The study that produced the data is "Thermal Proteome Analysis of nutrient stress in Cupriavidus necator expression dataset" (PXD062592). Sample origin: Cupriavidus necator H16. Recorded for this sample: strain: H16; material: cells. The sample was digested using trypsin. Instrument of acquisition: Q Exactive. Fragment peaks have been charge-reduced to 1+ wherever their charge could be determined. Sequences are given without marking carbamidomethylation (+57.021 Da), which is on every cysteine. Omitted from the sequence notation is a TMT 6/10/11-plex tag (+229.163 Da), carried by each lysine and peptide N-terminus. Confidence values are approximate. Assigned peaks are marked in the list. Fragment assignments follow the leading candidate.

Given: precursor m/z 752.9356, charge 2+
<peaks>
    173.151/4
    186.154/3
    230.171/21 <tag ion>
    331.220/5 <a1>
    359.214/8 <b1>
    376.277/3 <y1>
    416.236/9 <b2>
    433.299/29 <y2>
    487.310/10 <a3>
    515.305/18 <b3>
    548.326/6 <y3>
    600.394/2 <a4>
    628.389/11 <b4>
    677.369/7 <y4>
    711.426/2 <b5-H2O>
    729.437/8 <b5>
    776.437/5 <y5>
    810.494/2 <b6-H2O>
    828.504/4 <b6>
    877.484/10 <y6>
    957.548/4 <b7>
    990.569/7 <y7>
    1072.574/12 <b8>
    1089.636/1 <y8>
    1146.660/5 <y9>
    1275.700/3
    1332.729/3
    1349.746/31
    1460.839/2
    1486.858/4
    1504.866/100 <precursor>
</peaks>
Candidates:
1. EGVITVEDGK: confident, 99%
PTMs: only the fixed ones | Formula: C60[13C]8H115N13[15N]2O22 | Monoisotopic mass: 1503.8550 Da | Bonds covered: 9 of 9 | Protein match: Chaperonin GroEL (groEL, Q0KDR7) | Position in protein: 172-181 | Residues the ladder does not order: none